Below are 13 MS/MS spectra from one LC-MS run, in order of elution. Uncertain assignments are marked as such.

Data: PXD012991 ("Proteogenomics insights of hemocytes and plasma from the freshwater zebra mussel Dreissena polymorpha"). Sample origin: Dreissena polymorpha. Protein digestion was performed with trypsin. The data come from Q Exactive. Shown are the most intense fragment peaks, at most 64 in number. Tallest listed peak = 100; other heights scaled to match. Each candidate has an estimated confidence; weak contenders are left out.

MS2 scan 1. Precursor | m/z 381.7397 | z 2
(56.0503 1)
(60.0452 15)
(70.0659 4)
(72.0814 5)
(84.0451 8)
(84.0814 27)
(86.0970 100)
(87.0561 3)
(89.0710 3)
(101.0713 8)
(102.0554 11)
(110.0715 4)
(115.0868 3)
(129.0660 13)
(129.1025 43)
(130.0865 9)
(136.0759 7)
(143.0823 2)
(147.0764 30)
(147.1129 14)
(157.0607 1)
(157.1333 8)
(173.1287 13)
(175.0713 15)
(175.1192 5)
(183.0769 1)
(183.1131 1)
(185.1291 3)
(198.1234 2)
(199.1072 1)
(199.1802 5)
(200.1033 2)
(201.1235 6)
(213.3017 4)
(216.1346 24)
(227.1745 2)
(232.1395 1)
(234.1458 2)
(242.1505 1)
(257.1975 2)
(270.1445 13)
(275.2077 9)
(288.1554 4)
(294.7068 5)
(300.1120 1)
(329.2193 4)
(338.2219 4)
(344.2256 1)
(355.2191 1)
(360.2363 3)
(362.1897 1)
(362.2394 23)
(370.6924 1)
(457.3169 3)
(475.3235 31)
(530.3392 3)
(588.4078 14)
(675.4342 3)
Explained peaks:
86.10  immonium L/I
129.10  y(1)-H2O
475.32  y(4)
147.08  a(2)
84.08  immonium K-NH3
216.13  internal SK
362.24  y(3)
175.07  b(2)
60.05  a(1)
588.41  y(5)
147.11  y(1)
173.13  internal SL-CO
270.14  b(3)-H2O
130.09  y(1)-NH3
275.21  y(2)
201.12  internal SL
199.18  internal LL-CO
294.71  y(5)^2
288.16  b(3)
329.22  y(6)-H2O^2
338.22  y(6)^2
457.32  y(4)-H2O
675.43  y(6)
198.12  internal SK-H2O
227.17  internal LL
257.20  y(2)-H2O
183.11  internal SL-H2O
157.06  b(2)-H2O
344.23  y(3)-H2O
Proposed peptide: SSLLSKK
Certainty: good

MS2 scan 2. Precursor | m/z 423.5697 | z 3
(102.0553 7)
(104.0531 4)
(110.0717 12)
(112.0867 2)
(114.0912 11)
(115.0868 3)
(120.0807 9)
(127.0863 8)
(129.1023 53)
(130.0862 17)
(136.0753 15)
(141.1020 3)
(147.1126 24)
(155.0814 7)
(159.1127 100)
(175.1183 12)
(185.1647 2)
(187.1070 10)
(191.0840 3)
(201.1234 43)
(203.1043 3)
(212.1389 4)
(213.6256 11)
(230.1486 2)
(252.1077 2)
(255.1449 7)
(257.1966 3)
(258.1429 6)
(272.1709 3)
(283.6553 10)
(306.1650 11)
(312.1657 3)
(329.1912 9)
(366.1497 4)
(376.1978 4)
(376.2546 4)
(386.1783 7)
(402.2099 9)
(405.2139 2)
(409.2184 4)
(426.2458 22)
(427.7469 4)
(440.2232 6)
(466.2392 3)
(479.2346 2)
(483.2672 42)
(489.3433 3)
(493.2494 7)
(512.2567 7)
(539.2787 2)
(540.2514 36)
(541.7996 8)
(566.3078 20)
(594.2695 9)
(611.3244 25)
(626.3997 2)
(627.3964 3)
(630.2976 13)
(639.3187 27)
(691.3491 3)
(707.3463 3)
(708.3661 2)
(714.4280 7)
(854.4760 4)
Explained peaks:
159.11  a(2)
129.10  y(1)-H2O
147.11  y(1)
130.09  y(1)-NH3
110.07  immonium H
187.11  b(2)
541.80  y(9)^2
376.25  y(3)
366.15  internal NNH
427.75  y(7)^2
854.48  y(7)
466.24  internal NHIT
489.34  y(4)
257.20  y(2)-H2O
626.40  y(5)
479.23  internal INNH
Proposed peptide: SVDINNHITKK
Certainty: good
Probable second peptide in the scan: GRDGPGVM[+15.9949]GPGPR/3 at m/z 423.54, with y(1) 175.12, y(2) 272.17, y(3) 329.19, b(4) 386.18, y(4) 426.25, y(5) 483.27, b(6) 540.25, y(6) 630.30, b(7) 639.32

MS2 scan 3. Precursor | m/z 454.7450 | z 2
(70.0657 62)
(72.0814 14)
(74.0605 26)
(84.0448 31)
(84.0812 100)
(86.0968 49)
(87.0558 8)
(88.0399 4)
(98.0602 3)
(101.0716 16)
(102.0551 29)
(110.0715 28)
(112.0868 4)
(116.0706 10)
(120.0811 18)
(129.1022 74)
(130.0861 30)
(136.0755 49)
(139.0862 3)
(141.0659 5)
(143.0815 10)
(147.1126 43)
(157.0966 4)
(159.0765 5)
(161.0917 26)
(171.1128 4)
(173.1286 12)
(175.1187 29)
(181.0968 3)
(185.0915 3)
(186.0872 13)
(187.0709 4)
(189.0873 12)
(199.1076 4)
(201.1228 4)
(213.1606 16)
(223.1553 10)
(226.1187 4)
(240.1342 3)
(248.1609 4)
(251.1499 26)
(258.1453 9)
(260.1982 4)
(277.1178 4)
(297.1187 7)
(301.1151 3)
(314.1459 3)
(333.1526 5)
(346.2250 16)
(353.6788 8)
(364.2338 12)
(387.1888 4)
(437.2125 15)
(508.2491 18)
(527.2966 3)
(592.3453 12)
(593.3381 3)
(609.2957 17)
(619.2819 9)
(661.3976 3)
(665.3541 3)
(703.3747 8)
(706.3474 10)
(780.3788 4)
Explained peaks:
84.08  immonium K-NH3
129.10  y(1)-H2O
86.10  immonium L/I
147.11  y(1)
84.04  immonium Q-NH3
130.09  y(1)-NH3
161.09  a(2)
74.06  a(1)
120.08  immonium F
101.07  immonium Q
189.09  b(2)
592.35  y(5)
703.37  y(6)-NH3
260.20  y(2)
314.15  internal QGQ
Proposed peptide: TSQGQFIK
Certainty: fair
Probable second peptide in the scan: GGSPTAFDR/2 at m/z 454.22, with y(1) 175.12, y(3) 437.21, y(4) 508.25, y(5) 609.30, y(6) 706.35

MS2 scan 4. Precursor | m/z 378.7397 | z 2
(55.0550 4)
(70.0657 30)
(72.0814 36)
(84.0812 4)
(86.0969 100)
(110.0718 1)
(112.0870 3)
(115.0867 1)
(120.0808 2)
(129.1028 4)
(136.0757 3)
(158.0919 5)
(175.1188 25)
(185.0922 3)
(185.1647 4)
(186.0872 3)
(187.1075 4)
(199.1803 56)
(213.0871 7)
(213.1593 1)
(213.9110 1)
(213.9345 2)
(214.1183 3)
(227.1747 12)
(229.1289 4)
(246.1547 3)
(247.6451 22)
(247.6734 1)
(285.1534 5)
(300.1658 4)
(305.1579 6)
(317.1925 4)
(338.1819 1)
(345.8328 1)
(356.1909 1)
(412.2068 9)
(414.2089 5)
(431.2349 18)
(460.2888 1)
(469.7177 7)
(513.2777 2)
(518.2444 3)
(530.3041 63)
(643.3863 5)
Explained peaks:
86.10  immonium L/I
530.30  y(5)
199.18  a(2)
72.08  immonium V
175.12  y(1)
431.23  y(4)
227.17  b(2)
285.15  internal VNA
158.09  y(1)-NH3
414.21  y(4)-NH3
643.39  y(6)
185.16  internal IV-CO
300.17  y(3)-NH3
317.19  y(3)
229.13  y(2)-NH3
112.09  immonium R-NH3
214.12  internal VN
246.15  y(2)
186.09  internal NA
513.28  y(5)-NH3
213.16  internal IV
356.19  internal VNAA
Proposed peptide: LIVNAAR
Certainty: firm

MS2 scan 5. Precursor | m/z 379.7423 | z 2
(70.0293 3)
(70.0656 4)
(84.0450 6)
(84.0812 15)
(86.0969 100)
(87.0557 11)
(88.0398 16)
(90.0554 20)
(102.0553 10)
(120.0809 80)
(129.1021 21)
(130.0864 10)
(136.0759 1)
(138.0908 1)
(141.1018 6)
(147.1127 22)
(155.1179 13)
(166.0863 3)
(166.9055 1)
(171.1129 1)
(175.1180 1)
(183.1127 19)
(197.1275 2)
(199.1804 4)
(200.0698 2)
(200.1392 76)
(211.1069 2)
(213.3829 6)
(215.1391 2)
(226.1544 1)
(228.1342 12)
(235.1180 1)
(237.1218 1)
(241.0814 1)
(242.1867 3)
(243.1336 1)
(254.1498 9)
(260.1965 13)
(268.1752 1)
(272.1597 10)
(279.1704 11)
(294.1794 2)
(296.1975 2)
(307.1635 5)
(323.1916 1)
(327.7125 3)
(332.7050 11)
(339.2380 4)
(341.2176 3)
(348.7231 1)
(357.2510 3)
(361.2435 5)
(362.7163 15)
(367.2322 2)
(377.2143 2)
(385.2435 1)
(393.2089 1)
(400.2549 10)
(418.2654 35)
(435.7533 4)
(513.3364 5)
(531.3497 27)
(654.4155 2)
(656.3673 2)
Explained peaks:
86.10  immonium L/I
200.14  a(2)
418.27  y(4)
531.35  y(5)
147.11  y(1)
129.10  y(1)-H2O
84.08  immonium K-NH3
260.20  y(2)
228.13  b(2)
87.06  a(1)
272.16  internal IGT
400.25  y(4)-H2O
130.09  y(1)-NH3
254.15  internal IGT-H2O
513.34  y(5)-H2O
361.24  y(3)
242.19  y(2)-H2O
341.22  b(3)
211.11  b(2)-NH3
215.14  internal TL
197.13  internal TL-H2O
385.24  internal LIGT
171.11  internal IG
Proposed peptide: NLIGTLK
Certainty: fair

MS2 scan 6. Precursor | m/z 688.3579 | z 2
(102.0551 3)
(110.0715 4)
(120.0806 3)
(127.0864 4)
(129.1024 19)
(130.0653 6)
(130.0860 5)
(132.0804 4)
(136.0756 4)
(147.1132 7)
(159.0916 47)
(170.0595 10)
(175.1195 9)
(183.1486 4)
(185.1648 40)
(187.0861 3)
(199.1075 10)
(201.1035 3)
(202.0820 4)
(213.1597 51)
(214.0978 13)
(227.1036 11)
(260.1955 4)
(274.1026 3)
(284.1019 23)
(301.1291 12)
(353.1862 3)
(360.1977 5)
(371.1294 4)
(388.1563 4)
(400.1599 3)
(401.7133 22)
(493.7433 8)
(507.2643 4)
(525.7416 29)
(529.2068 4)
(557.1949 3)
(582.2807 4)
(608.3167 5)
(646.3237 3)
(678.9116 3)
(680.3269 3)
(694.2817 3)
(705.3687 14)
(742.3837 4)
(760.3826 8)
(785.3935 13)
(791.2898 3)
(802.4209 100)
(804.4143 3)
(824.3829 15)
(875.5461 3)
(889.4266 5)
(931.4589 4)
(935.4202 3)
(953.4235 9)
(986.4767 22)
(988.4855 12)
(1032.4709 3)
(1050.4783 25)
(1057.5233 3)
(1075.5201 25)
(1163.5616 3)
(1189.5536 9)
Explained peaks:
213.16  b(2)
185.16  a(2)
525.74  y(10)^2
1050.48  y(10)
986.48  y(10)-CH4SO
129.10  y(1)-H2O
824.38  y(8)
953.42  y(9)
760.38  y(8)-CH4SO
493.74  y(10)-CH4SO^2
147.11  y(1)
889.43  y(9)-CH4SO
130.09  y(1)-NH3
582.28  y(11)^2
260.20  y(2)
935.42  y(9)-H2O
680.33  y(6)
274.10  internal EGS
102.06  immonium E
1163.56  y(11)
1032.47  y(10)-H2O
Proposed peptide: VILPEGSSGM[+15.9949]ELK
Certainty: firm
Probable second peptide in the scan: WNSGEPPTFGQR/2 at m/z 688.32, with y(1) 175.12, b(2) 301.13, y(3) 360.20, y(4) 507.26, y(5) 608.32, y(6) 705.37, y(7) 802.42, y(8) 931.46, y(9) 988.49, y(10) 1075.52, y(11) 1189.55

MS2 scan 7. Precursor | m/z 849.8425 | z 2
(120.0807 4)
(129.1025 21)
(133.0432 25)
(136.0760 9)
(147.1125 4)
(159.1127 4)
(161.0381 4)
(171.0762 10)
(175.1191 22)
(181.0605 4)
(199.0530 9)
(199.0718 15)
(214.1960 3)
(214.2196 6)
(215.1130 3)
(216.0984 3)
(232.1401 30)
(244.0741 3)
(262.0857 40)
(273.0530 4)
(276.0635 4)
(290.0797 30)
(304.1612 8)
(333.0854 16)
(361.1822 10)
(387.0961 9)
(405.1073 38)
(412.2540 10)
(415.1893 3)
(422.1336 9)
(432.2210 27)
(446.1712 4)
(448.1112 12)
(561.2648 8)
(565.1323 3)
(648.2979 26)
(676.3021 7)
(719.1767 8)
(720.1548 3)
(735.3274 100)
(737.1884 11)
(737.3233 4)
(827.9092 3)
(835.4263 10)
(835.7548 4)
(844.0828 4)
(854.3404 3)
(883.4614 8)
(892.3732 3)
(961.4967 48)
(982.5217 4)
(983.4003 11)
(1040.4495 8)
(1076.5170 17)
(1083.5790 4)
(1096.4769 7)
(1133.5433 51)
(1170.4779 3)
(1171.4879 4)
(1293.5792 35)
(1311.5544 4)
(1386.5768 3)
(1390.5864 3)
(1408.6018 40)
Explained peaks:
735.33  y(7)
1133.54  y(11)
961.50  y(9)
262.09  a(2)
1408.60  y(13)
405.11  b(3)
1293.58  y(12)
232.14  y(2)
290.08  b(2)
432.22  y(4)
648.30  y(6)
133.04  a(1)
175.12  y(1)
1076.52  y(10)
333.09  internal DC[+57.0215]G
448.11  internal DC[+57.0215]GD
737.19  b(6)
361.18  y(3)
387.10  b(3)-H2O
719.18  b(6)-H2O
561.26  y(5)
446.17  internal C[+57.0215]GDL
276.06  internal DC[+57.0215]
215.11  y(2)-NH3
565.13  b(4)
415.19  y(4)-NH3
1390.59  y(13)-H2O
Proposed peptide: C[+57.0215]EDC[+57.0215]GDLLSSEAEGR selected as M+1
Certainty: good

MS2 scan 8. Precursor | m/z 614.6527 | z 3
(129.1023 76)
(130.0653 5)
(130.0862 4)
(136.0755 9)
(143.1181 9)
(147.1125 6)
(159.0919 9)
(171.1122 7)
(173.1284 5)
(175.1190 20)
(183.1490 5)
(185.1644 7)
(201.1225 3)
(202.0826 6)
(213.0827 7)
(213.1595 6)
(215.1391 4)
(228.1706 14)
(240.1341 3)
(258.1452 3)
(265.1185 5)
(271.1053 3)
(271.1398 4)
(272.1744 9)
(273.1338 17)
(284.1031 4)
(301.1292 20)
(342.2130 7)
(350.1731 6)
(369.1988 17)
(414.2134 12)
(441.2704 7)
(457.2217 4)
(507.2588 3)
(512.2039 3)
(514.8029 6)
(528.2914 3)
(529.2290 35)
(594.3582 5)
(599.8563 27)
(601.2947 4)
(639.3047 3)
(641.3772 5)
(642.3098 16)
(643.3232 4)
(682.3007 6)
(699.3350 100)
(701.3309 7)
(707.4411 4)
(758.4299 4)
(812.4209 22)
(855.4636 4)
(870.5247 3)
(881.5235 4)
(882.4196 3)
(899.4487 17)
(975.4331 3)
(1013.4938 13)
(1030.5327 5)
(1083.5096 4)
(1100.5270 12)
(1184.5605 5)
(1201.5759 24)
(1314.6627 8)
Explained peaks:
699.34  y(6)
529.23  y(4)
1201.58  y(11)
812.42  y(7)
175.12  y(1)
301.13  internal NW
273.13  internal NW-CO
899.45  y(8)
369.20  y(3)
642.31  y(5)
228.17  b(2)
1013.49  y(9)
1100.53  y(10)
414.21  internal NWI
143.12  internal LG-CO
159.09  immonium W
1314.66  y(12)
342.21  b(3)
171.11  internal LG
350.17  y(6)^2
202.08  internal SN
173.13  internal SL-CO
265.12  y(4)^2
1030.53  b(9)
641.38  b(5)
215.14  internal IT
1083.51  y(10)-NH3
601.29  y(11)^2
512.20  y(4)-NH3
528.29  b(4)
258.15  internal SLG
240.13  internal SLG-H2O
882.42  y(8)-NH3
201.12  internal SL
Proposed peptide: VKNWITSNSLGLC[+57.0215]GHR
Certainty: firm

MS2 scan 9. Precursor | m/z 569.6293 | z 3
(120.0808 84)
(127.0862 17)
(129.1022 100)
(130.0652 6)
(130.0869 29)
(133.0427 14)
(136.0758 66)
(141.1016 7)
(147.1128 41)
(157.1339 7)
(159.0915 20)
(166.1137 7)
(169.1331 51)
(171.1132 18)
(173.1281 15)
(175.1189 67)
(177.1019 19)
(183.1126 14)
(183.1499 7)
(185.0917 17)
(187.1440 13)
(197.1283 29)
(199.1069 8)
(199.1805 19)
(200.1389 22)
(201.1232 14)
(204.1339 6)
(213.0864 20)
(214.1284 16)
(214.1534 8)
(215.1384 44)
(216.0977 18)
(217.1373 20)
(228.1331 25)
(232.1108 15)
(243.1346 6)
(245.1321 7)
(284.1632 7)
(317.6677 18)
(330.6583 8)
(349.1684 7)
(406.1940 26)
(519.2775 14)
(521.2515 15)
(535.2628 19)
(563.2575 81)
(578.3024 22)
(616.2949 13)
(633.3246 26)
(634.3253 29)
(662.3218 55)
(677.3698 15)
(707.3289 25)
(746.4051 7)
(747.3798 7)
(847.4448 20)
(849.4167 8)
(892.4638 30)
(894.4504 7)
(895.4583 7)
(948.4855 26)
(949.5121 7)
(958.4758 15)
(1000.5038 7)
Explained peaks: no ion series assigned
Proposed peptide: not identified

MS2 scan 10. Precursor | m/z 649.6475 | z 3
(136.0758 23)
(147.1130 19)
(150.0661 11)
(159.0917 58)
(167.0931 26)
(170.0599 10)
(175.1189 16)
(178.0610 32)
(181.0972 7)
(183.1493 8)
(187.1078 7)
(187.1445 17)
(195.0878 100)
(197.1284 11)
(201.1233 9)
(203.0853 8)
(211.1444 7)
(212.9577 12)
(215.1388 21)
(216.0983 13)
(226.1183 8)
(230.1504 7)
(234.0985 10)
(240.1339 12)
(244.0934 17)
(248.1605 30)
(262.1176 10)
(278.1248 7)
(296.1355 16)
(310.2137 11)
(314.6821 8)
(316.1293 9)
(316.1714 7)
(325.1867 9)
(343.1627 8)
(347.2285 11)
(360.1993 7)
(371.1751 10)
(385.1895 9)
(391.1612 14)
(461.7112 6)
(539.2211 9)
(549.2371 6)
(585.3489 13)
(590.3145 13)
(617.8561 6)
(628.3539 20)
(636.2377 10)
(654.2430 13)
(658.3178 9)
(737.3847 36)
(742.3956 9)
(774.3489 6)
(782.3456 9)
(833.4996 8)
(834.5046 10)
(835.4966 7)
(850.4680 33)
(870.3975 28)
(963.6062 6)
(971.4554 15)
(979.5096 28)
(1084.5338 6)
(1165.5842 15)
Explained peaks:
195.09  b(2)
159.09  immonium W
737.38  y(6)
850.47  y(7)
248.16  y(2)
979.51  y(8)
167.09  a(2)
147.11  y(1)
244.09  internal NE
296.14  b(3)
1165.58  y(9)
391.16  internal FNE
654.24  b(6)
590.31  y(5)
216.10  internal TN
347.23  y(3)
262.12  internal FN
636.24  b(6)-H2O
539.22  b(5)
782.35  b(7)
201.12  internal VT
316.13  internal WE
343.16  internal NEV
230.15  y(2)-H2O
278.12  b(3)-H2O
549.24  b(9)^2
Proposed peptide: GHTNEDKWEIFNEVTK
Certainty: firm

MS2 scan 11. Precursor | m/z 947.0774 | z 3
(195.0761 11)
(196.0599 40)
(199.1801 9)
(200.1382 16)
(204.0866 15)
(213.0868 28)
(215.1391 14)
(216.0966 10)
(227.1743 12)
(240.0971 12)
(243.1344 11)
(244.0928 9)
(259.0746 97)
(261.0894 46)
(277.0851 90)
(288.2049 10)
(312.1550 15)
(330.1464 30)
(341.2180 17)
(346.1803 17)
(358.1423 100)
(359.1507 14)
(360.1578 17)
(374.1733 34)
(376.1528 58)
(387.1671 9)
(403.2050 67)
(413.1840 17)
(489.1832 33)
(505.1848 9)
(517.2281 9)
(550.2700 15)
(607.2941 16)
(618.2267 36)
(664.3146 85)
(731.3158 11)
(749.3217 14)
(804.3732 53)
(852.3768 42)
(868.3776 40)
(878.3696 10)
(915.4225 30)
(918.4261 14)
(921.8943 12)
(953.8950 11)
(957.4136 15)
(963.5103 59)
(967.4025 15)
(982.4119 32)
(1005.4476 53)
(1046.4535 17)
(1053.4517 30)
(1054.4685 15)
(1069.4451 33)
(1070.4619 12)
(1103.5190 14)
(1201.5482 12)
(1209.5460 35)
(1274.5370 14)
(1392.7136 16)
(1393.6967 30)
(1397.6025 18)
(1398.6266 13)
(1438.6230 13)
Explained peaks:
358.14  b(3)-H2O
259.07  b(2)-H2O
277.09  b(2)
664.31  y(8)
403.21  y(5)
376.15  b(3)
1005.45  y(12)-CH4SO
804.37  y(10)-CH4SO
261.09  internal ME
868.38  y(10)
618.23  b(5)-H2O
1209.55  y(14)-CH4SO
374.17  internal MEL
1069.45  y(12)
489.18  b(4)-H2O
982.41  y(11)
915.42  b(8)-H2O
213.09  b(2)-CH4SO
1397.60  y(16)-CH4SO
360.16  internal VME
346.18  y(4)
607.29  y(7)
312.16  b(3)-CH4SO
550.27  y(6)
749.32  b(6)
215.14  internal EL-CO
921.89  y(20)-CH4SO^2
227.17  internal LL
243.13  internal EL
953.90  y(20)^2
199.18  internal LL-CO
Proposed peptide: EM[+15.9949]VMELLASKDDGMGFSNGM[+15.9949]GGFGGGGR
Certainty: fair
Other contenders: EM[+15.9949]VMELLASKDDGM[+15.9949]GFSNGMGGFGGGGR - speculative

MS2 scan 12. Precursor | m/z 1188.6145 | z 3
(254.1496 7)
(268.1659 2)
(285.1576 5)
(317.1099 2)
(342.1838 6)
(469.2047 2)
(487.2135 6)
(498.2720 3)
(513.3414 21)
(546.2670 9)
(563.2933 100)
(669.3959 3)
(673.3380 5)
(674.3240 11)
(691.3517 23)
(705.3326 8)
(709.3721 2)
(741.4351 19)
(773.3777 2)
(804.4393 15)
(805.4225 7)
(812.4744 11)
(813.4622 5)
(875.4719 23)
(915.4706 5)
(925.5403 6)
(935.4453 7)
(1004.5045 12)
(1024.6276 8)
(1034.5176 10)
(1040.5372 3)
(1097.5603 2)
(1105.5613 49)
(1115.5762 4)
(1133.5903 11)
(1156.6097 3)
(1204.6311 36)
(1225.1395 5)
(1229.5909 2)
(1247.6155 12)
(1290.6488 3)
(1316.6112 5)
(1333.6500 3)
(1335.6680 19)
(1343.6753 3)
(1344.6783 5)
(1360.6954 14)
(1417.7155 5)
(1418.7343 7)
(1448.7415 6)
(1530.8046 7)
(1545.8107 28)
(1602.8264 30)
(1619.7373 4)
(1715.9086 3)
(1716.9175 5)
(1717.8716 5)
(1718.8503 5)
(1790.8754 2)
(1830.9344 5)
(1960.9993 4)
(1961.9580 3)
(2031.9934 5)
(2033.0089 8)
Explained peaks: no ion series assigned
Proposed peptide: no reliable match
Several fragments fit a peptide of similar m/z: GFSGETIKDVVNIGIGGSDLGPLMVTEALQPYQR/3 at m/z 1187.95, with y(4) 563.29, y(5) 691.35, y(6) 804.44, y(7) 875.47, b(9) 935.45, b(10) 1034.52, y(9) 1105.56, b(11) 1133.59, y(10) 1204.63, y(11) 1335.67, y(13) 1545.81, y(14) 1602.83, y(15) 1715.91, y(16) 1830.93

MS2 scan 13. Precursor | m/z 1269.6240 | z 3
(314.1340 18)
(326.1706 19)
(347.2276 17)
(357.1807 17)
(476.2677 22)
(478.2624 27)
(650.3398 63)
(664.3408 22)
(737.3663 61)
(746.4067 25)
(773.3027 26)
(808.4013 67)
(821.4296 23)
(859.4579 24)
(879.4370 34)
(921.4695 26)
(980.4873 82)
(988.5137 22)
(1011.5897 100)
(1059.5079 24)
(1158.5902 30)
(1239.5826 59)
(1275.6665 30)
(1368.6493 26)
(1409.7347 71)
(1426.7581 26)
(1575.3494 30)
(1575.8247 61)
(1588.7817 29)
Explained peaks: no ion series assigned
Proposed peptide: unknown